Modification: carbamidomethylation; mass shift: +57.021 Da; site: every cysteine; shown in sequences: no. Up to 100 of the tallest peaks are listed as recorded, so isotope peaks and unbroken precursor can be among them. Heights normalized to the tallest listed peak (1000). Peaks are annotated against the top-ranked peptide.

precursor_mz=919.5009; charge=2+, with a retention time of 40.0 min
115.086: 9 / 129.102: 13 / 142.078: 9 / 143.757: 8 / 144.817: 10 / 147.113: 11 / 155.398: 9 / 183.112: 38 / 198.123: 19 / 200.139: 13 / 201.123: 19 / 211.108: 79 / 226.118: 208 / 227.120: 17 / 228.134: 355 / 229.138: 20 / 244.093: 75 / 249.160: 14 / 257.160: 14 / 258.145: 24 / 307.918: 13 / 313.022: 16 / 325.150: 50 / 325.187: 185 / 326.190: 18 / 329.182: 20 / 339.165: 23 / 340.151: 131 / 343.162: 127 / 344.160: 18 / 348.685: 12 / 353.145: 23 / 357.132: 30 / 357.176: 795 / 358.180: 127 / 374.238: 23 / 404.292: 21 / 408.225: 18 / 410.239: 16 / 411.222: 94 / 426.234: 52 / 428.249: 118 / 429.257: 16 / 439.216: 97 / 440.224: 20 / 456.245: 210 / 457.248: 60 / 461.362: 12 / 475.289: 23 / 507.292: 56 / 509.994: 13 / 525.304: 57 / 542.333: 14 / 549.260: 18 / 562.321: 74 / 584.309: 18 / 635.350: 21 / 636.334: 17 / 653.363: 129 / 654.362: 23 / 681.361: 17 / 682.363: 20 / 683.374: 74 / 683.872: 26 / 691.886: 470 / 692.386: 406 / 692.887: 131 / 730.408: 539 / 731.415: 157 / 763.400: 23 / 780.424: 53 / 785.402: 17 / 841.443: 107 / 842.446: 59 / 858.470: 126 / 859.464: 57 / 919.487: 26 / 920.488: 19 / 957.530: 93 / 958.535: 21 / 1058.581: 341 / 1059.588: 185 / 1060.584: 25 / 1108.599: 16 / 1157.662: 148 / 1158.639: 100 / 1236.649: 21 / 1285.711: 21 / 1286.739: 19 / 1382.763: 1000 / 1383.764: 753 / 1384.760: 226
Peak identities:
m/z 147.11: y(1)
m/z 374.24: y(3)
m/z 475.29: y(4)
m/z 562.32: y(5)
m/z 730.41: y(7)
m/z 858.47: y(8)
m/z 957.53: y(9)
m/z 1058.58: y(10)
m/z 1157.66: y(11)
m/z 1285.71: y(12)
m/z 1382.76: y(13)
m/z 691.89: y(13)^2
m/z 228.13: b(2)
m/z 357.18: b(3)
m/z 456.25: b(4)
m/z 681.36: b(6)
m/z 780.42: b(7)
m/z 1108.60: b(10)
m/z 129.10: y(1)-H2O
m/z 257.16: y(2)-H2O
m/z 258.15: y(2)-NH3
m/z 841.44: y(8)-NH3
m/z 683.37: y(13)-NH3^2
m/z 211.11: b(2)-NH3
m/z 339.17: b(3)-H2O
m/z 340.15: b(3)-NH3
m/z 439.22: b(4)-NH3
m/z 763.40: b(7)-NH3
m/z 200.14: a(2)
m/z 329.18: a(3)
m/z 428.25: a(4)
m/z 653.36: a(6)
m/z 183.11: internal-VT-H2O
m/z 198.12: internal-PQ-CO
m/z 201.12: internal-VT
m/z 226.12: internal-PQ
m/z 244.09: internal-NE
m/z 325.15: internal-NEV-H2O
m/z 325.19: internal-VPQ
m/z 343.16: internal-NEV
m/z 426.23: internal-PQVT
m/z 525.30: internal-PQVTV
m/z 227.12: internal-PQ iso1
m/z 229.14: b(2) iso1
m/z 326.19: internal-VPQ iso1
m/z 358.18: b(3) iso1
m/z 429.26: a(4) iso1
m/z 440.22: b(4)-NH3 iso1
m/z 457.25: b(4) iso1
m/z 654.36: a(6) iso1
m/z 683.87: y(13)-NH3^2 iso1
m/z 692.39: y(13)^2 iso1
m/z 692.89: y(13)^2 iso2
m/z 731.42: y(7) iso1
m/z 842.45: y(8)-NH3 iso1
m/z 958.54: y(9) iso1
m/z 1059.59: y(10) iso1
m/z 1060.58: y(10) iso2
m/z 1383.76: y(13) iso1
m/z 1384.76: y(13) iso2
Possible sequences: {"LNEVPQVTVQPASTVQK": "99%"}
Modifications: none; Elemental formula: C80H136N22O27; Calculated monoisotopic mass: 1836.9945 Da; Explained intensity: 92%; Cleavages seen: 13 of 16; Protein: Brother of CDO (BOC, Q9BWV1); Location: 32-48; Taxon: Homo sapiens; Measured neutral mass: 1836.987 Da

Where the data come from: The origin of the sample is Homo sapiens. Peptide fragmentation: HCD.